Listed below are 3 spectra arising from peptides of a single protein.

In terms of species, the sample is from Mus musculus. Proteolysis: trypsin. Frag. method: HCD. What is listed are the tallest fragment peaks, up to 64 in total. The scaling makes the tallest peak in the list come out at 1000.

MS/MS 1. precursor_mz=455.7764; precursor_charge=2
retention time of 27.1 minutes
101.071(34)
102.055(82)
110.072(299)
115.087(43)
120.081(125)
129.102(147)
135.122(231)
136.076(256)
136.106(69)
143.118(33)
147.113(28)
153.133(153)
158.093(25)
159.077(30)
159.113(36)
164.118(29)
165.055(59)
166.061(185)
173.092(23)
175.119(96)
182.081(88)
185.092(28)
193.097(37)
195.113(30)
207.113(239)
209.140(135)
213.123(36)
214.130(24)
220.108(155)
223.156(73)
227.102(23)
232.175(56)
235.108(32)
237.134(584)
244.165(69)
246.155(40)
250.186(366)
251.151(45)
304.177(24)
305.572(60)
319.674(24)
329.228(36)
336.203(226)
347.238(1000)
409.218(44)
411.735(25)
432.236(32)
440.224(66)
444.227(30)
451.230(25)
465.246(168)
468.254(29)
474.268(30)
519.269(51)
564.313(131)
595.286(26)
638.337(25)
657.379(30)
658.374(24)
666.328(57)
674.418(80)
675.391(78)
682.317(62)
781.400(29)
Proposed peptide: VHVIDPPK[+6.0201], probability 0.99
Marked peaks:
mz,ion
110.072,Imm-H
135.122,y1-H2O
136.106,y1-NH3
153.133,y1
195.113,internal PP
209.140,a2
232.175,y2-H2O
237.134,b2
250.186,y2
329.228,y3-H2O
336.203,b3
347.238,y3
465.246,internal HVID
564.313,b5
674.418,y6

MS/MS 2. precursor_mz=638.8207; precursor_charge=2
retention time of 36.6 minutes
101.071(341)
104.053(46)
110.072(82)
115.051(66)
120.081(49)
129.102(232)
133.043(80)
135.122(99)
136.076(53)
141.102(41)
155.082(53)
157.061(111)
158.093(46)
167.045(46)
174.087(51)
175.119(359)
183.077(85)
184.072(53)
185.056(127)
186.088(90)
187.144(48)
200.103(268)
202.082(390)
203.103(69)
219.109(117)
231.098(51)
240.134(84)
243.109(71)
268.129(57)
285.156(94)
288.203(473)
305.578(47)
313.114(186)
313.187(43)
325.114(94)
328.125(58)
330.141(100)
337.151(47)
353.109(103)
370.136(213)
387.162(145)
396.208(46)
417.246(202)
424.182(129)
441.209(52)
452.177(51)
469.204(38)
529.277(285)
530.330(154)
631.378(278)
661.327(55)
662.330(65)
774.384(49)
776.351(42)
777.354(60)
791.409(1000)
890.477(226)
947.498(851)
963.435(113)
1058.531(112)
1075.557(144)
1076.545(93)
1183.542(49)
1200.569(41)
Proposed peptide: SNQGVC[+57.0215]TLEIR, probability 0.99
Marked peaks:
mz,ion
101.071,Imm-Q
133.043,Imm-C(cam)
158.093,y1-NH3
174.087,a2
175.119,y1
184.072,b2-H2O
185.056,b2-NH3
186.088,internal QG
202.082,b2
243.109,internal NQ
285.156,internal QGV
288.203,y2
313.114,b3-NH3
330.141,b3
370.136,b4-NH3
387.162,b4
396.208,y6^2+
417.246,y3
469.204,b5-NH3
529.277,y9-H2O^2+
530.330,y4
631.378,y5
774.384,y6-NH3
791.409,y6
890.477,y7
947.498,y8
1058.531,y9-NH3
1075.557,y9

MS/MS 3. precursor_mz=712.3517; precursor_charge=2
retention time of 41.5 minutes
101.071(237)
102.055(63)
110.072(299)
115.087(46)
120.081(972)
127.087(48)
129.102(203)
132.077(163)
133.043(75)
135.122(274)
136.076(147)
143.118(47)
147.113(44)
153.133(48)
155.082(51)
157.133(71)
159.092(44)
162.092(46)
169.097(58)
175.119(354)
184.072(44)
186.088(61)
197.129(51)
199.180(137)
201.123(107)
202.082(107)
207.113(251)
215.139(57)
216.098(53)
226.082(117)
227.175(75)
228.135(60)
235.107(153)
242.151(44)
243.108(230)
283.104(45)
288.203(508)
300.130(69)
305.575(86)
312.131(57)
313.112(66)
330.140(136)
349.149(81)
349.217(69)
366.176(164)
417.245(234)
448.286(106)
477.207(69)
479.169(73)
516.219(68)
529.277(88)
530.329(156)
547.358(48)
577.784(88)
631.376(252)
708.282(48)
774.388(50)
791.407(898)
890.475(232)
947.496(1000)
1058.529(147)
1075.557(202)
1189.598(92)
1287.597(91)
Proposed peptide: FSNQGVC[+57.0215]TLEIR, probability 0.99
Marked peaks:
mz,ion
101.071,Imm-Q
102.055,Imm-E
120.081,Imm-F
133.043,Imm-C(cam)
175.119,y1
184.072,internal SN-H2O
186.088,internal QG
197.129,internal TL-H2O
202.082,internal SN
207.113,a2
215.139,internal TL
235.107,b2
243.108,internal NQ
288.203,y2
300.130,internal NQG
312.131,internal SNQ-H2O
330.140,internal SNQ
349.149,b3
417.245,y3
477.207,b4
516.219,b5-H2O
529.277,y9-H2O^2+
530.329,y4
631.376,y5
774.388,y6-NH3
791.407,y6
890.475,y7
947.496,y8
1058.529,y9-NH3
1075.557,y9
1189.598,y10

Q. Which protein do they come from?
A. Myosin-binding protein C, slow-type (Mybpc1, A0A571BEN1).

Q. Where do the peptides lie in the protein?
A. VHVIDPPK (503-510), FSNQGVCTLEIR (1065-1076), SNQGVCTLEIR (1066-1076).

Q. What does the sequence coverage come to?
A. The sequence coverage is 20 of 1139 residues, equal to 2%.